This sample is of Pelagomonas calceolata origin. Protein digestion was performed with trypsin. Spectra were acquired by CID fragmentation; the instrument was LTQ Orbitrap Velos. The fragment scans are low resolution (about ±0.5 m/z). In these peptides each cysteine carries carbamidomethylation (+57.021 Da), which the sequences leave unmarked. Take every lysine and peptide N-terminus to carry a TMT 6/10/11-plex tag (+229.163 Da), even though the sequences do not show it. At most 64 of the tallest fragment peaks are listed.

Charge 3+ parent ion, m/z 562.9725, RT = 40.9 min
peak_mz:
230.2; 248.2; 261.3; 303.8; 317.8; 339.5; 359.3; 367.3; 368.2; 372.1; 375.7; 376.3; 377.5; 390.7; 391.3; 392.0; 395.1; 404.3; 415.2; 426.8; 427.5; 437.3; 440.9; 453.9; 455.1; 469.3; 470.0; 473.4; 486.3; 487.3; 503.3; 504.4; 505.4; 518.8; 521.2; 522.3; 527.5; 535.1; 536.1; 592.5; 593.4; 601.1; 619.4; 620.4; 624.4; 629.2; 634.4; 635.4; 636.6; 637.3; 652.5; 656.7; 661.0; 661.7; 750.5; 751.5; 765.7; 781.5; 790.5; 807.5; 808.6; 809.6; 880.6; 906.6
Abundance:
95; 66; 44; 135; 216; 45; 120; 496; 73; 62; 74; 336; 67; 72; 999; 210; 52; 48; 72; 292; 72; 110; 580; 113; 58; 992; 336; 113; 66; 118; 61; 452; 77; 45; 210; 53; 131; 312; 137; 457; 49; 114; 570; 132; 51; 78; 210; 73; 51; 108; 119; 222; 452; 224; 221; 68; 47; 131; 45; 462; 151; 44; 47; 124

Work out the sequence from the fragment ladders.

The precursor sits at m/z 562.9725 with charge 3+, so the neutral mass is 1685.896 Da.

y fragments, read from the C-terminus, starting with one water and one proton (19.018):
y1 376.3: +357.3 = K(+229.16)
y2 504.4: +128.1 = Q
y3 619.4: +115.0 = D
y4 750.5: +131.1 = M
y5 807.5: +57.0 = G
y6 906.6: +99.1 = V
Step from the last y ion to MH+: 780.3 = a stretch of undetermined residues

b-ion series, N-terminus onward, starting at 1.007 (a proton):
b1 367.3: +366.3 = H with the terminal +229.16
b ion 634.4: +267.1 = a stretch of undetermined residues
b ion 781.5: +147.1 = tentatively F, or M(+15.99)
b ion 880.6: +99.1 = V

Together the steps give H<gap 267.1><gap 147.1>VGMDQK, with each open stretch written as its mass.

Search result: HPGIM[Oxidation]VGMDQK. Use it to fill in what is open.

PGI accounts for the 267.1 gap (calc. 267.158).
M[Oxidation] accounts for the 147.1 gap (calc. 147.035).
Peptide mass: 1685.900 Da (calculated).

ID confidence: 99%
Assigned peaks: b3^2+ 261.3 | b4^2+ 317.8 | y1-NH3 359.3 | b1 367.3 | b1 iso1 368.2 | y4^2+ 375.7 | y1 376.3 | y1 iso1 377.5 | b5^2+ 391.3 | y5^2+ 404.3 | b6^2+ 440.9 | y6^2+ 453.9 | b7^2+ 469.3 | y2-NH3 487.3 | b3-H2O 503.3 | y2 504.4 | y2 iso1 505.4 | y7^2+ 527.5 | b8^2+ 535.1 | b9^2+ 592.5 | y3 619.4 | y3 iso1 620.4 | b4 634.4 | b4 iso1 635.4 | b10^2+ 656.7 | y10^2+ 661.0 | y4 750.5 | y4 iso1 751.5 | b5 781.5 | y5-NH3 790.5 | y5 807.5 | y5 iso1 808.6 | b6 880.6 | y6 906.6